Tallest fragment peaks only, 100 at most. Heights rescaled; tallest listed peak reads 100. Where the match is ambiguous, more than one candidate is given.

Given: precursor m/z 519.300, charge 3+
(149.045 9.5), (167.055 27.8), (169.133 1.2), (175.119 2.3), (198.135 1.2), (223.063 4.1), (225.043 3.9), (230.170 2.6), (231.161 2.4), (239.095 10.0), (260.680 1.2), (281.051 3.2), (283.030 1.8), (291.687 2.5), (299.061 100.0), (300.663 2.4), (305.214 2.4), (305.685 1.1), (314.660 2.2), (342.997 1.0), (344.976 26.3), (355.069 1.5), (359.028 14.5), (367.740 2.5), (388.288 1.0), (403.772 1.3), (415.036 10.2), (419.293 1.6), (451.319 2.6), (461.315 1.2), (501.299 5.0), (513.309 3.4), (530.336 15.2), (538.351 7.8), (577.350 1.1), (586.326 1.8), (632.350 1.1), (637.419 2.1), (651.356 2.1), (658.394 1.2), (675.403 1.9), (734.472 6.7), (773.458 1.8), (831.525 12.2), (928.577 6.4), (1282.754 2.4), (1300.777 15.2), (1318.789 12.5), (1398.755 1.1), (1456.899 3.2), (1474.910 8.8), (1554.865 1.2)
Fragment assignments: 231.161 (b1 2+), 305.214 (tag ion), 314.660 (b2 2+), 367.740 (y4 2+), 451.319 (y1), 461.315 (b1), 530.336 (b2-H3PO4), 538.351 (y2), 637.419 (y3), 734.472 (y4), 831.525 (y5), 928.577 (y6)
Interpretation: [+304.2071]-RS[+79.9663]PPPVSK[+304.2071] (prob. 0.99)
PTMs: a TMTpro tag on the N-terminus, phosphorylation on S2 and a TMTpro tag on K8 | Monoisotopic mass: 1554.8780 Da | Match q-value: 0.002 | Observed mass: 1554.878 Da

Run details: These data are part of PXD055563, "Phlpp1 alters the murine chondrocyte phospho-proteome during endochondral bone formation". Species of origin: Mus musculus. Conditions of this sample: material: chondrocytes; extract: phosphopeptide enriched (Fe-NTA); fraction: 12. Cleaved with trypsin. Acquisition was done on Orbitrap Fusion Lumos.